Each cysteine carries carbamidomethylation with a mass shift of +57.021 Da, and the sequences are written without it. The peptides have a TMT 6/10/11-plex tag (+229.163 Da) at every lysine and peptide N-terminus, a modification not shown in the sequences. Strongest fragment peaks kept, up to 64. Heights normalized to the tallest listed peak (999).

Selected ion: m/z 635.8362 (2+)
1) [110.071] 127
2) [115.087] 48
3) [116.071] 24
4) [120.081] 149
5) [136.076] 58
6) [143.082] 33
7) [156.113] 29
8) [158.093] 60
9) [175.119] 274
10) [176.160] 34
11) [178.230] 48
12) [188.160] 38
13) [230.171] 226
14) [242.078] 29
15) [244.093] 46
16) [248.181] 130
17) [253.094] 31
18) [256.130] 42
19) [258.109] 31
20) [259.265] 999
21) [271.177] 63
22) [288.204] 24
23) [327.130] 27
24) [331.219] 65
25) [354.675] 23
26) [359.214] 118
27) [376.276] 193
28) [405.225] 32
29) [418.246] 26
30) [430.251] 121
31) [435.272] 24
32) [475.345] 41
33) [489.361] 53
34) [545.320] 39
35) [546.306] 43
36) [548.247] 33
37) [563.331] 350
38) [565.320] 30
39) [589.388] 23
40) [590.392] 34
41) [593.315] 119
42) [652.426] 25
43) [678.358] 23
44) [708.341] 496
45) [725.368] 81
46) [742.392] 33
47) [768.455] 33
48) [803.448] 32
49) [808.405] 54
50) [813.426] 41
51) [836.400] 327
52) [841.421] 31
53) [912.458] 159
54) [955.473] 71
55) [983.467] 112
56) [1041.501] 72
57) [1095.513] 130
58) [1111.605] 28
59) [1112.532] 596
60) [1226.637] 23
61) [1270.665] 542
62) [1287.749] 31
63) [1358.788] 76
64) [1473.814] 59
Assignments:
  1270.665 p
  708.341 b4
  563.331 y4
  836.400 b5
  175.119 y1
  230.171 tag ion
  912.458 y7
  120.081 immonium F
  430.251 b2
  593.315 b3
  359.214 b1
  983.467 b6
  955.473 a6
  331.219 a1
  271.177 y2-NH3
  158.093 y1-NH3
  136.076 immonium Y
  808.405 a5
  546.306 y4-NH3
  545.320 y4-H2O
  841.421 y6
  565.320 a3
  418.246 y3-NH3
  435.272 y3
  288.204 y2
  678.358 y5
Match: EAYN(+0.98)QFLR (confident)
PTMs: deamidation on N4
Formula: C55[13C]4H88N13[15N]O17
Calculated mass: 1269.6556 Da
Intensity explained: 51%
Bonds covered: 7 of 7
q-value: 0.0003
Stretches of unproven order: none

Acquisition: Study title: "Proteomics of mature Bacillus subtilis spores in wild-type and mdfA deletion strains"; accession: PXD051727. Sample organism: Bacillus subtilis PY79. Sample conditions: strain: PY79; material: mature spores; extract: high pH reversed-phase peptide fraction; fraction: 2. Enzyme used for proteolysis: trypsin. Note that the instrument was Orbitrap Fusion.